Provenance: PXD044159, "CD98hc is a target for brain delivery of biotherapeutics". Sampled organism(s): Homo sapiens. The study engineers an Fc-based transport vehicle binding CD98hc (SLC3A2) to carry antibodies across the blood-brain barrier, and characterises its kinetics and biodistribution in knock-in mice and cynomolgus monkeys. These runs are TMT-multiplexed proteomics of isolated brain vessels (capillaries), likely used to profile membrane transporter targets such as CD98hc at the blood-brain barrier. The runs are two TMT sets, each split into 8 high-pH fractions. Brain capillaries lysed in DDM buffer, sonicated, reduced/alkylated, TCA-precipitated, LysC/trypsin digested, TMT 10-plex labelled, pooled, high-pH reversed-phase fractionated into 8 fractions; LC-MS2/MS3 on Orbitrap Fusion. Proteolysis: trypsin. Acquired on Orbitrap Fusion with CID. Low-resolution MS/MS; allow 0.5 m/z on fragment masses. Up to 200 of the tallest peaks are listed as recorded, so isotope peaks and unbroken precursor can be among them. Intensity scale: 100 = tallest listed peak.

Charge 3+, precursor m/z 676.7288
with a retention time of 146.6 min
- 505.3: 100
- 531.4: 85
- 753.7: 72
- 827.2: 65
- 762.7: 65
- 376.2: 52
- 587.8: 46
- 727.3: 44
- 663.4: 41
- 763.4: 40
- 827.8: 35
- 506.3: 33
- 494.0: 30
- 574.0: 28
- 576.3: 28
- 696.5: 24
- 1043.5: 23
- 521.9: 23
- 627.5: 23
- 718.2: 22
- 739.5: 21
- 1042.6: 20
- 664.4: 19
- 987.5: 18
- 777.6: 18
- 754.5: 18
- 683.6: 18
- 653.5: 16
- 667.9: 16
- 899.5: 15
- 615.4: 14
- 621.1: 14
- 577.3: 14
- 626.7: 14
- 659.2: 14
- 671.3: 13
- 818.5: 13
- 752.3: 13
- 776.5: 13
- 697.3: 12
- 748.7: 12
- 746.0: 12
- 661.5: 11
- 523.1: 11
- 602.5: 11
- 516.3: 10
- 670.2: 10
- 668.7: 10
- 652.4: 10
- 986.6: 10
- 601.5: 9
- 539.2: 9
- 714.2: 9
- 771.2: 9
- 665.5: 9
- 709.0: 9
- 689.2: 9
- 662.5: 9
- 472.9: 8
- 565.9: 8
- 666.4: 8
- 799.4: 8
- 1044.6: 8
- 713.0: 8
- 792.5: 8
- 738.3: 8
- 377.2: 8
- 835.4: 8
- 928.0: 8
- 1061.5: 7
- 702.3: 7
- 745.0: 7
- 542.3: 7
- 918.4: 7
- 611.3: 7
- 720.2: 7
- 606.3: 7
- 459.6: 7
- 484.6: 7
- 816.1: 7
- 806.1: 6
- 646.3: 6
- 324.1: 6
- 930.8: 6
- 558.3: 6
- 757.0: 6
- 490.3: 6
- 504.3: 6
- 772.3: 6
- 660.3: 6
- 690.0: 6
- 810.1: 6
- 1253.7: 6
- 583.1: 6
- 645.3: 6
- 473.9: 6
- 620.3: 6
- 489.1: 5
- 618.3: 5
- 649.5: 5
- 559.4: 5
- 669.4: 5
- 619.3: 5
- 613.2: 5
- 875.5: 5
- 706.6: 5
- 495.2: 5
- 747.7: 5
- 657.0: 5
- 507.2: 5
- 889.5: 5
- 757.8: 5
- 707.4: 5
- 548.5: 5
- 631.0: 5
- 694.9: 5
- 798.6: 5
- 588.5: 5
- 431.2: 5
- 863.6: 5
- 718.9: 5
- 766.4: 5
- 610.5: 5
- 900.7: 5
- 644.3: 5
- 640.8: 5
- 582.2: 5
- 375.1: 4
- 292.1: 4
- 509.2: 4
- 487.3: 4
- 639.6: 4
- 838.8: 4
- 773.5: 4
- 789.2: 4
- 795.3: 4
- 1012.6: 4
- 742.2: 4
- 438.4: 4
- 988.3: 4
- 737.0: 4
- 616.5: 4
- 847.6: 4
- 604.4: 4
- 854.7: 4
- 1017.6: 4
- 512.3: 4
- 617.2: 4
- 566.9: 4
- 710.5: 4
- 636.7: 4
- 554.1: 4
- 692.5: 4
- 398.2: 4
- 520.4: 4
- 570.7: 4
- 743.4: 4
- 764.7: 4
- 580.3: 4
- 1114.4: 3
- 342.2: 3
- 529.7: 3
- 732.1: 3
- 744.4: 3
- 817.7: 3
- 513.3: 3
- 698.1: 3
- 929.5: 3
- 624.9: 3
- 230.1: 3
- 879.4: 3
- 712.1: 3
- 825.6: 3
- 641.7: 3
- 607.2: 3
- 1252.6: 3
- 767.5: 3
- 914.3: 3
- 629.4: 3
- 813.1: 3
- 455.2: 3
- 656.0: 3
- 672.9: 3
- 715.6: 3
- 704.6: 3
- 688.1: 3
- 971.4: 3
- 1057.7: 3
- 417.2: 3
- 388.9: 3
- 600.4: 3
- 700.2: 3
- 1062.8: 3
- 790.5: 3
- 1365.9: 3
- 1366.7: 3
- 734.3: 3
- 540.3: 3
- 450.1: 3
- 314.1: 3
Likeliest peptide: IHFPLVTYAPIISAEK(tmt)
ID confidence: 99%
PTMs: a TMT 6/10/11-plex tag on K16
Chemical formula: C95[13C]4H155N20[15N]O24
Calculated mass: 2027.1658 Da
Precursor error: -0.6 ppm
Share of listed intensity explained: 31%
Bond coverage: 9 of 15
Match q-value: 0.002
Order not fixed by the main ion series: I1-F3, P4-V6, T7-Y8, P10-I11
Identified fragments: 376.2 is y1; 505.3 is y2; 576.3 is y3; 663.4 is y4; 776.5 is y5; 986.6 is y7; 494.0 is y7^2; 1057.7 is y8; 661.5 is y10^2; 398.2 is b3; 1042.6 is b9; 521.9 is b9^2; 1252.6 is b11; 626.7 is b11^2; 683.6 is b12^2; 727.3 is b13^2; 762.7 is b14^2; 827.2 is b15^2; 652.4 is y10-18^2; 377.2 is y1 13C; 506.3 is y2 13C; 577.3 is y3 13C; 664.4 is y4 13C